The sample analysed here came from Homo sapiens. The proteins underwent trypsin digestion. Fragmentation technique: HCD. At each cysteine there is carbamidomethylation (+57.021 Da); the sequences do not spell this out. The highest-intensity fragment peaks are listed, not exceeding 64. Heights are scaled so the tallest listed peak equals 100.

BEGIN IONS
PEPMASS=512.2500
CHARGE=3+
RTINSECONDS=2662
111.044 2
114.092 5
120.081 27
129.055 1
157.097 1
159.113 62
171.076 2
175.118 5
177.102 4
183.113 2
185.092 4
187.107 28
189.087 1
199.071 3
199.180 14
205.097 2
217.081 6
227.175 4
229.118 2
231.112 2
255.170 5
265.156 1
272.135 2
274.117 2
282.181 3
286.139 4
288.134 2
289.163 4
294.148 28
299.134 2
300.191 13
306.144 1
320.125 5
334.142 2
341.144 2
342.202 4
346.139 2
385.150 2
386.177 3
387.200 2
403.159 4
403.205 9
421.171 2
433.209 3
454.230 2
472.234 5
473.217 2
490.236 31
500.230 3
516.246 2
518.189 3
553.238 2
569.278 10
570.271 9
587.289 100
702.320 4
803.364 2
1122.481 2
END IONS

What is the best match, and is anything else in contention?
SVLIDGFTDPSNNR (fairly high, 90%)

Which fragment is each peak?
587.289 y5, 159.113 a2, 490.236 y4, 187.107 b2, 294.148 y5(2+), 120.081 immonium F, 199.180 int LI-28, 300.191 b3, 569.278 y5-18, 403.205 y3, 217.081 int TD, 320.125 int DGF, 175.118 y1, 177.102 int GF-28, 227.175 int LI, 702.320 y6, 342.202 int LID, 185.092 int PS, 286.139 int IDG, 289.163 y2, 282.181 b3-18, 386.177 y3-17, 433.209 int IDGF, 199.071 int TD-18, 803.364 y7, 205.097 int GF, 272.135 y2-17, 288.134 int GFT-18, 421.171 int DGFT, 1122.481 y10, 229.118 int ID, 299.134 int PSN, 157.097 int PS-28, 189.087 int TD-28, 306.144 int GFT

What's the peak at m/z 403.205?
m/z: 403.205 | Ion: y3 | Description: the last 3 residues (NNR), charge 1+